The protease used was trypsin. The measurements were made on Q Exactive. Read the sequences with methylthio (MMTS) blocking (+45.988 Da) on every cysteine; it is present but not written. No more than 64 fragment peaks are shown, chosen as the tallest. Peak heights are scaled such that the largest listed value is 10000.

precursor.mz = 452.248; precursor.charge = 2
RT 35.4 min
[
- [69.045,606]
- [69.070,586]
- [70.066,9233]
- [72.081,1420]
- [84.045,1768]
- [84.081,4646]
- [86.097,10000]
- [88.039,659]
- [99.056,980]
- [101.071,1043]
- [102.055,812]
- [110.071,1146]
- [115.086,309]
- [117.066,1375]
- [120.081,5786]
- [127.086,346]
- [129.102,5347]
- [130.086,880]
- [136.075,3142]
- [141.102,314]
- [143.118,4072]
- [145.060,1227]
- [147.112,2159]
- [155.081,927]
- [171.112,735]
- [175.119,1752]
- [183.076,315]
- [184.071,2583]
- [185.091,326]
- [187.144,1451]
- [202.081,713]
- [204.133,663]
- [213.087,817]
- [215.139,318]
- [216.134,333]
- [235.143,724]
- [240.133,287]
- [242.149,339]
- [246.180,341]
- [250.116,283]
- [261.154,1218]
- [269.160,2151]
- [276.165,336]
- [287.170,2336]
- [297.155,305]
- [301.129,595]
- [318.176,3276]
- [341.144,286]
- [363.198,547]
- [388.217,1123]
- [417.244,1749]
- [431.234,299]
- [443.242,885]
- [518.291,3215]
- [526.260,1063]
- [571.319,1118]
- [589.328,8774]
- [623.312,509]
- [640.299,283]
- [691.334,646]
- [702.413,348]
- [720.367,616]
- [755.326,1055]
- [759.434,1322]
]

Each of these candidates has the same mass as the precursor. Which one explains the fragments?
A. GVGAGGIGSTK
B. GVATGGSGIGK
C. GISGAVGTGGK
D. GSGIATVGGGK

GSGIATVGGGK, option D. Looking at matched b and y ions, we get 1 for A, 3 for B, 6 for C and 11 for D.

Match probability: 99%
Matched peaks: 147.112 -> y1, 204.133 -> y2, 261.154 -> y3, 318.176 -> y4, 417.244 -> y5, 518.291 -> y6, 589.328 -> y7, 702.413 -> y8, 759.434 -> y9, 145.060 -> b2, 202.081 -> b3, 129.102 -> y1-H2O, 130.086 -> y1-NH3, 571.319 -> y7-H2O, 184.071 -> b3-H2O, 297.155 -> b4-H2O, 117.066 -> a2, 443.242 -> parent-H2O^2, 143.118 -> internal-GI-CO, 171.112 -> internal-GI, 242.149 -> internal-GIA, 72.081 -> immonium V, 84.081 -> immonium K-NH3, 86.097 -> immonium L/I